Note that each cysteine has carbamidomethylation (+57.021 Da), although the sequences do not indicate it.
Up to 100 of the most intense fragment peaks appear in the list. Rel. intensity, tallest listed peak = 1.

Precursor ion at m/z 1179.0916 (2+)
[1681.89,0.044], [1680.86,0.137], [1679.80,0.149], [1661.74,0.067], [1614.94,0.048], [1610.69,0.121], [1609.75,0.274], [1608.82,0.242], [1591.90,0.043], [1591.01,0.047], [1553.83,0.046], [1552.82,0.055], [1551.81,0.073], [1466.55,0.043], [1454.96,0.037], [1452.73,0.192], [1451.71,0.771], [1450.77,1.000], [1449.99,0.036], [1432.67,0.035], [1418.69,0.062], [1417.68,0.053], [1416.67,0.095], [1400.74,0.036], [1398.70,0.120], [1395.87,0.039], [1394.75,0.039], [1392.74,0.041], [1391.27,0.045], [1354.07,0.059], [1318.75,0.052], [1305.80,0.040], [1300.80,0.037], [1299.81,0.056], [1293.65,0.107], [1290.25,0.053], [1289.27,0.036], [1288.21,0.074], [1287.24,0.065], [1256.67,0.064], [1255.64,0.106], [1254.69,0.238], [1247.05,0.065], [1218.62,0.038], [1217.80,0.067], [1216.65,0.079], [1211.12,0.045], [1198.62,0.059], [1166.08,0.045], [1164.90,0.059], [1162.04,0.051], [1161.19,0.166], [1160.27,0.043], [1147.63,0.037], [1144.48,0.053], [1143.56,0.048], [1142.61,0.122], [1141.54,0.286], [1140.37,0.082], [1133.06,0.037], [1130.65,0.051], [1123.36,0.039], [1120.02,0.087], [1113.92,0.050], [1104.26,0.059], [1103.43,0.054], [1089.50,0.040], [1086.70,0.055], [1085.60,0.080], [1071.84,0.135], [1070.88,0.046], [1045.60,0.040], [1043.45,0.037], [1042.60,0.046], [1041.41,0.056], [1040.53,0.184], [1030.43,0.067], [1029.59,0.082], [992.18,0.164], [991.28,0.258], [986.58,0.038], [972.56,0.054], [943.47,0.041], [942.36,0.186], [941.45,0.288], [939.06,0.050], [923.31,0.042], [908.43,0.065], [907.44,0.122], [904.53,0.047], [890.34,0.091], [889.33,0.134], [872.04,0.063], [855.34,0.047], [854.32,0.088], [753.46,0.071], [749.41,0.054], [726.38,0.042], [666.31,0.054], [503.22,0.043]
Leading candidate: LWYSQAGTPVLTVSTSYDAAAR - firm, 99%
Modifications: none
Calculated monoisotopic mass: 2356.1699 Da
Mass error: -0.5 ppm
Cleavages seen: 13 of 21
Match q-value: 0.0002
Observed mass: 2356.169 Da
Order not shown by the fragments: L1-W2, Y3-Q5, P9-V10, D18-R22
Peak identities: 503.22 -> y5, 666.31 -> y6, 749.41 -> b6, 753.46 -> y7, 854.32 -> y8, 855.34 -> y8 isotope, 889.33 -> b8-H2O, 907.44 -> b8, 908.43 -> b8 isotope, 941.45 -> y9, 942.36 -> y9 isotope, 986.58 -> b9-H2O, 1029.59 -> y20++, 1040.53 -> y10, 1041.41 -> y10 isotope, 1085.60 -> b10-H2O, 1086.70 -> b10-H2O isotope, 1141.54 -> y11, 1142.61 -> y11 isotope, 1198.62 -> b11-H2O, 1216.65 -> b11, 1217.80 -> b11 isotope, 1254.69 -> y12, 1255.64 -> y12 isotope, 1398.70 -> b13-H2O, 1416.67 -> b13, 1417.68 -> b13 isotope, 1432.67 -> y14-H2O, 1450.77 -> y14, 1451.71 -> y14 isotope, 1551.81 -> y15, 1552.82 -> y15 isotope, 1608.82 -> y16, 1609.75 -> y16 isotope, 1679.80 -> y17, 1680.86 -> y17 isotope

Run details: This sample is of Ceratopteris richardii origin. The sample: run type: fraction series; material: frond extract; extract: native extract, size exclusion chromatography. Enzymatic digestion was performed using trypsin. Instrument for these spectra: Orbitrap Fusion. Low-resolution MS/MS; allow 0.5 m/z on fragment masses.